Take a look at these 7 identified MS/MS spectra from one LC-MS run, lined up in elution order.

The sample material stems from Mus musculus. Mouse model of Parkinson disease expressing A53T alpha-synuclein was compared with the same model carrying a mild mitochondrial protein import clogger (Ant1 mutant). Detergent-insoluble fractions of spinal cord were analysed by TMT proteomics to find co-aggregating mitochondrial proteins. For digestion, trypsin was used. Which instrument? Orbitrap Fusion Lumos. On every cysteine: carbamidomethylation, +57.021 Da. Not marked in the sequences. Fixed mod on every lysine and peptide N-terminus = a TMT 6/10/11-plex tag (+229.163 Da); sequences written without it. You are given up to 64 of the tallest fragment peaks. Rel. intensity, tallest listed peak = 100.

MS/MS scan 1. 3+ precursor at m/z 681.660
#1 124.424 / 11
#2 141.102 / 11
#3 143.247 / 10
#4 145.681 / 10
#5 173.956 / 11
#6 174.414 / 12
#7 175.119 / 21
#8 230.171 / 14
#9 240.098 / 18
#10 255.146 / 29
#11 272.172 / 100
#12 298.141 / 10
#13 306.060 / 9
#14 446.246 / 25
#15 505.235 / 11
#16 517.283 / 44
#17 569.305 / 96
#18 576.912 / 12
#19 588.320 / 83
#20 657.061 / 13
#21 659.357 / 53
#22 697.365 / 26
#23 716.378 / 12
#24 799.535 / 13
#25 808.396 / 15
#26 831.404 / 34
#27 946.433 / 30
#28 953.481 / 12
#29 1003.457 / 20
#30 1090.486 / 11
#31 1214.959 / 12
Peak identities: y1 = 175.12; intact tag = 230.17; y2-17 = 255.15; y2 = 272.17; internal PAE = 298.14; b2 = 446.25; b3 = 517.28; y5 = 569.31; b4 = 588.32; b5 = 659.36; y6 = 697.37; b6 = 716.38; y7-17 = 808.40; b7 = 831.40; b8 = 946.43; y8 = 953.48; b9 = 1003.46; b10 = 1090.49
First choice: SEAAAGDDGSQQQPAEPR
Estimated confidence: 99%
PTMs: only the fixed ones | Molecular formula: C79[13C]4H132N25[15N]O34 | Bonds covered: 13 of 17 | Protein: Myelin expression factor 2 (Myef2, Q8C854) | Protein positions: 7-24 | Precursor neutral mass: 2041.958 Da

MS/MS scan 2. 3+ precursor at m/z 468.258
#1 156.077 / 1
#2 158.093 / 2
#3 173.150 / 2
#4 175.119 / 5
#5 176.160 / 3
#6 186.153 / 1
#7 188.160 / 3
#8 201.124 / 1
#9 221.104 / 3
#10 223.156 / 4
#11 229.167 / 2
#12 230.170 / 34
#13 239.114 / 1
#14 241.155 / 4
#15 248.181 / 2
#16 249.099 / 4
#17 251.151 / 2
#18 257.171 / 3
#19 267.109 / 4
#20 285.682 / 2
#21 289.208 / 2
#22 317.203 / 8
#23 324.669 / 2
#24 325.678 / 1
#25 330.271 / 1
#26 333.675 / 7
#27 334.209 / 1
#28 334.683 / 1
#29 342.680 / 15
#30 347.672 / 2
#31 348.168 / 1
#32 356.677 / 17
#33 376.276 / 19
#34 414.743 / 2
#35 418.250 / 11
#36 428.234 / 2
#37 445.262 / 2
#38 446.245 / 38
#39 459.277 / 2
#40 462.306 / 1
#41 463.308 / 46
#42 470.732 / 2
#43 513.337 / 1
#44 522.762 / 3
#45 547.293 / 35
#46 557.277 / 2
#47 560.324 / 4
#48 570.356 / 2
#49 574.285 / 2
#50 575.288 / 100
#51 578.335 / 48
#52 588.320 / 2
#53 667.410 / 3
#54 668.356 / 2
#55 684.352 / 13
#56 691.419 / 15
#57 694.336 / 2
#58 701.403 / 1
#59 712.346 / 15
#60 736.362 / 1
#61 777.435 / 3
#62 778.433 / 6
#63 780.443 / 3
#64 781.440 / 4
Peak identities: y2-18^2+ = 223.16; intact tag = 230.17; internal EH-28 = 239.11; internal EH-18 = 249.10; internal HI = 251.15; internal EH = 267.11; a1 = 289.21; b1 = 317.20; b4-18^2+ = 347.67; b4^2+ = 356.68; y1 = 376.28; y5^2+ = 414.74; a2 = 418.25; b2-18 = 428.23; b2 = 446.25; y2 = 463.31; b6^2+ = 470.73; a3 = 547.29; b3-18 = 557.28; y3-18 = 560.32; b3 = 575.29; y3 = 578.34; a4 = 684.35; y4 = 691.42; b4-18 = 694.34; b4 = 712.35
First choice: SEEHIDSK
Estimated confidence: 99%
PTMs: only the fixed ones | Molecular formula: C54[13C]8H101N13[15N]2O21 | Bonds covered: 7 of 7 | Protein: Microtubule-associated protein 2 (Map2, P20357) | Protein positions: 969-976 | Precursor neutral mass: 1401.752 Da

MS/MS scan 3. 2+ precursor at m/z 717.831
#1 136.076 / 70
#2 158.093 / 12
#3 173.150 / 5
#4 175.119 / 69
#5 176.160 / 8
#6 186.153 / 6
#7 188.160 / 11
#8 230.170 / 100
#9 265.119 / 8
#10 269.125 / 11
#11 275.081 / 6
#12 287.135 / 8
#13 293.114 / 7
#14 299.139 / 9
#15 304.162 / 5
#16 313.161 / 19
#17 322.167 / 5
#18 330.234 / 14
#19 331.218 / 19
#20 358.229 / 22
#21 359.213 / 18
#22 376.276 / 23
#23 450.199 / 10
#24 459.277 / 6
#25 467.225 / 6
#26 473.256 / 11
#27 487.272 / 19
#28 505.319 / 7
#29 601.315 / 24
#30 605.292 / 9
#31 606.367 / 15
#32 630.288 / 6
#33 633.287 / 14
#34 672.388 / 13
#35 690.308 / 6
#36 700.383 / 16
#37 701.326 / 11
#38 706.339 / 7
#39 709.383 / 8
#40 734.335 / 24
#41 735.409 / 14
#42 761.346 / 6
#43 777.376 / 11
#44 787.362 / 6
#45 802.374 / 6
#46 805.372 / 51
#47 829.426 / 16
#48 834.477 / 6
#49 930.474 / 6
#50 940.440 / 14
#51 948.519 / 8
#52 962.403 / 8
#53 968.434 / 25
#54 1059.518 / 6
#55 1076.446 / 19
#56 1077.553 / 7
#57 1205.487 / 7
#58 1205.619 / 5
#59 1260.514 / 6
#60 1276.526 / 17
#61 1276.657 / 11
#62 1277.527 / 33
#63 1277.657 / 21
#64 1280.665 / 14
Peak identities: Y immonium = 136.08; y1-17 = 158.09; y1 = 175.12; intact tag = 230.17; internal YE-28 = 265.12; internal NC = 275.08; y2-17 = 287.14; internal YE = 293.11; y2 = 304.16; a1 = 331.22; b1 = 359.21; y3-17 = 450.20; y3 = 467.23; b2 = 473.26; a3 = 605.29; y4 = 630.29; b3 = 633.29; y5 = 701.33; a4 = 706.34; b4 = 734.34; a5 = 777.38; b5-18 = 787.36; y6 = 802.37; b5 = 805.37; a6 = 940.44; y7 = 962.40; b6 = 968.43; y8 = 1076.45
First choice: ENCTAYYER
Estimated confidence: 99%
PTMs: only the fixed ones | Molecular formula: C58[13C]4H92N15[15N]O21S | Bonds covered: 8 of 8 | Protein: Catechol O-methyltransferase domain-containing protein 1 (Comtd1, Q8BIG7) | Protein positions: 189-197 | Precursor neutral mass: 1433.647 Da
Further peaks fit a co-eluting peptide: QENVETEK (2+, m/z 717.90): y1 = 376.28; b2 = 487.27; y2 = 505.32; b3 = 601.32; y3 = 606.37; b4 = 700.38; y4 = 735.41; b5 = 829.43; y5 = 834.48; b6 = 930.47; y6 = 948.52; b7 = 1059.52

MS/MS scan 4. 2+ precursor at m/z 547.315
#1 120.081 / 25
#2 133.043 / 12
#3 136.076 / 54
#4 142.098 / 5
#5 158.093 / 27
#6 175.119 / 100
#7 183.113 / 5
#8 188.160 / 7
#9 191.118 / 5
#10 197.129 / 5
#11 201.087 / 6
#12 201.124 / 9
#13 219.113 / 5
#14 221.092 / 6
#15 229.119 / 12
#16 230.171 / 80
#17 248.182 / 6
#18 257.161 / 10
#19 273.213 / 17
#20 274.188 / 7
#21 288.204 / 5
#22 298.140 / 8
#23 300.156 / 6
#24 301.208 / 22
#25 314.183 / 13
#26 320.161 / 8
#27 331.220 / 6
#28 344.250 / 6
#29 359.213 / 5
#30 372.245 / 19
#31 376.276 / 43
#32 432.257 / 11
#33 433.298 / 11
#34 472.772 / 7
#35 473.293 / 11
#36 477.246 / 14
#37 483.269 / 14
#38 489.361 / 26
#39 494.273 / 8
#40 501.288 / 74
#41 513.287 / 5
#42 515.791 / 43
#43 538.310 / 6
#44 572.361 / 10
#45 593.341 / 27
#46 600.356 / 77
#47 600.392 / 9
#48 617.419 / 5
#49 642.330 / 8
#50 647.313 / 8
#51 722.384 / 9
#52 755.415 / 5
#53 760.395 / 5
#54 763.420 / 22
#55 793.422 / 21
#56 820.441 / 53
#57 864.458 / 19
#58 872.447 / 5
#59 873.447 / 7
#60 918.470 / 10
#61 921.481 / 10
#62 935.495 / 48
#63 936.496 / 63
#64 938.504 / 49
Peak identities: Y immonium = 136.08; y1-17 = 158.09; y1 = 175.12; internal AE = 201.09; internal EV-28 = 201.12; internal YG = 221.09; internal EV = 229.12; intact tag = 230.17; y2-17 = 257.16; a1 = 273.21; y2 = 274.19; internal AEV = 300.16; b1 = 301.21; y3-17 = 314.18; internal VYG = 320.16; a2 = 344.25; b2 = 372.25; a3 = 473.29; y4-17 = 477.25; y4 = 494.27; b3 = 501.29; parent-18^2+ = 538.31; a4 = 572.36; y5 = 593.34; b4 = 600.36; y6 = 722.38; b5 = 763.42; y7 = 793.42; b6 = 820.44
First choice: AAEVYGVR
Estimated confidence: 99%
PTMs: only the fixed ones | Molecular formula: C46[13C]4H81N12[15N]O14 | Bonds covered: 7 of 7 | Precursor neutral mass: 1092.615 Da

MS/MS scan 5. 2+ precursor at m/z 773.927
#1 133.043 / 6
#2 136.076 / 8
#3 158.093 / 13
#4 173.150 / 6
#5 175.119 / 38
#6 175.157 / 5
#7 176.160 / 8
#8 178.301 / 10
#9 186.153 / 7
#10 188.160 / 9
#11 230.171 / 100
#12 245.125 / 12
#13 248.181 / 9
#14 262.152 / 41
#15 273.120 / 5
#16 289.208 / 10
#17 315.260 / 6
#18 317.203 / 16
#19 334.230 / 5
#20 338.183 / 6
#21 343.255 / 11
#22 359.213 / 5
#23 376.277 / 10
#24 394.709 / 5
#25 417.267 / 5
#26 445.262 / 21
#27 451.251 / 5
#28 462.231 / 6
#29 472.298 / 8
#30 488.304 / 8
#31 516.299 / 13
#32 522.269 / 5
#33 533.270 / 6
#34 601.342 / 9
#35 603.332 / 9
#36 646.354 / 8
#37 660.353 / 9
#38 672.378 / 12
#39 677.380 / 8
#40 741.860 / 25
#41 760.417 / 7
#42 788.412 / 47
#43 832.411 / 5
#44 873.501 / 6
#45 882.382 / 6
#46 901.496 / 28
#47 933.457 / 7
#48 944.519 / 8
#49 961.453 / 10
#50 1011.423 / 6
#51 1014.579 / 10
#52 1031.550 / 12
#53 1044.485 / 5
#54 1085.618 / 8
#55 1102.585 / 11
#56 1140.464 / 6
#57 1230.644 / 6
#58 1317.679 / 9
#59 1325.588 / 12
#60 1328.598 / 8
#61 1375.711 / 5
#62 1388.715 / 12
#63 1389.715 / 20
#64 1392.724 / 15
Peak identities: y1-17 = 158.09; y1 = 175.12; intact tag = 230.17; y2-17 = 245.13; y2 = 262.15; internal SGQ = 273.12; a1 = 289.21; b1 = 317.20; a2 = 417.27; b2 = 445.26; y4 = 462.23; a3 = 488.30; b3 = 516.30; y5 = 533.27; b4 = 603.33; y6 = 646.35; b5 = 660.35; a6 = 760.42; b6 = 788.41; a7 = 873.50; b7 = 901.50; y9 = 944.52; b8 = 1014.58; y10 = 1031.55; b9 = 1085.62; y11 = 1102.59; y12 = 1230.64
First choice: SQASGQLLAAESR
Estimated confidence: 99%
PTMs: only the fixed ones | Molecular formula: C61[13C]4H112N19[15N]O23 | Bonds covered: 11 of 12 | Protein: Hamartin (Tsc1, Q9EP53) | Protein positions: 932-944 | Precursor neutral mass: 1545.839 Da
Further peaks fit a co-eluting peptide: IEEACEM(ox)YTR (2+, m/z 773.86): b2 = 472.30; b3 = 601.34; b4 = 672.38; b5 = 832.41; b6 = 961.45

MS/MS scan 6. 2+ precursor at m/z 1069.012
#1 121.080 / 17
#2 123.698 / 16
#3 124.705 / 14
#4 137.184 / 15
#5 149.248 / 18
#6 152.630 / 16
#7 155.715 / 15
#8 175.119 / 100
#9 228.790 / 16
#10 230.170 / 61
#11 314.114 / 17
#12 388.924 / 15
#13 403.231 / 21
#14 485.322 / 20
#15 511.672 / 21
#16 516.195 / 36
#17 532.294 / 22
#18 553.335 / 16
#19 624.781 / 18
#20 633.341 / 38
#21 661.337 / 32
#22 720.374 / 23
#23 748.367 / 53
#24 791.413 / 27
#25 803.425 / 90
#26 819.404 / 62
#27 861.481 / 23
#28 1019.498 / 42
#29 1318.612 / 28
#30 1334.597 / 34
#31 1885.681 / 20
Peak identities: y1 = 175.12; intact tag = 230.17; y3 = 403.23; internal PSDTD = 516.20; b4 = 532.29; a5 = 633.34; b5 = 661.34; a6 = 720.37; b6 = 748.37; a7 = 791.41; y7 = 803.43; b7 = 819.40; y9 = 1019.50; y12 = 1318.61; b12 = 1334.60
First choice: GSGTESAPSDTDASLEVER
Estimated confidence: 90%
PTMs: only the fixed ones | Molecular formula: C83[13C]4H142N23[15N]O38 | Bonds covered: 8 of 18 | Protein: Tectonin beta-propeller repeat-containing protein 1 (Tecpr1, Q80VP0) | Protein positions: 405-423 | Precursor neutral mass: 2136.009 Da

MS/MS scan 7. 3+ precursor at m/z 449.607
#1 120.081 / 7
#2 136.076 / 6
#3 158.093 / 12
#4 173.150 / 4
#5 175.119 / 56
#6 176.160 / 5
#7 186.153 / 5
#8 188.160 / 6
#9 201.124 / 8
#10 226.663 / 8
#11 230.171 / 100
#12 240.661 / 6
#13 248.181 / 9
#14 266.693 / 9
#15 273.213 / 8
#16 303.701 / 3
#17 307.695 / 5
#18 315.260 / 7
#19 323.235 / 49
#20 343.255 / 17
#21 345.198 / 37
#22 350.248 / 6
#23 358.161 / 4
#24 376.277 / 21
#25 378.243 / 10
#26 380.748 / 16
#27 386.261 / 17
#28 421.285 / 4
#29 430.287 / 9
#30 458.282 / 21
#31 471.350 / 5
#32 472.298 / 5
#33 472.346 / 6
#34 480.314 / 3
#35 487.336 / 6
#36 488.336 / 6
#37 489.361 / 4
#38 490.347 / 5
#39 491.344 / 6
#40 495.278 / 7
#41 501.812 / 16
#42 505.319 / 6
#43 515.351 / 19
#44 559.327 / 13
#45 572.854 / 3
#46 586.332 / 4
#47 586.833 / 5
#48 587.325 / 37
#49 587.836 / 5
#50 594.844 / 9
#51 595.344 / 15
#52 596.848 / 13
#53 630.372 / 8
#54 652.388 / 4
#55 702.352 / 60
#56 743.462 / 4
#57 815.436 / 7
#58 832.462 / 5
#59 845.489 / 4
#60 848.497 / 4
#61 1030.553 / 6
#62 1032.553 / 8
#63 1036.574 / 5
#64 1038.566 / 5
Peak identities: y1-17 = 158.09; y1 = 175.12; intact tag = 230.17; y2^2+ = 266.69; y3^2+ = 323.24; b1 = 345.20; internal LED = 358.16; y4^2+ = 380.75; a2 = 430.29; b2 = 458.28; internal IK = 471.35; y6^2+ = 501.81; y2-17 = 515.35; a3 = 559.33; b3 = 587.33; b4 = 702.35; y4-17 = 743.46; b5 = 815.44
First choice: DLEDIKR
Estimated confidence: 99%
PTMs: only the fixed ones | Molecular formula: C53[13C]8H105N13[15N]2O18 | Bonds covered: 6 of 6 | Protein: Gap junction beta-6 protein (Gjb6, P70689) | Protein positions: 117-123 | Precursor neutral mass: 1345.799 Da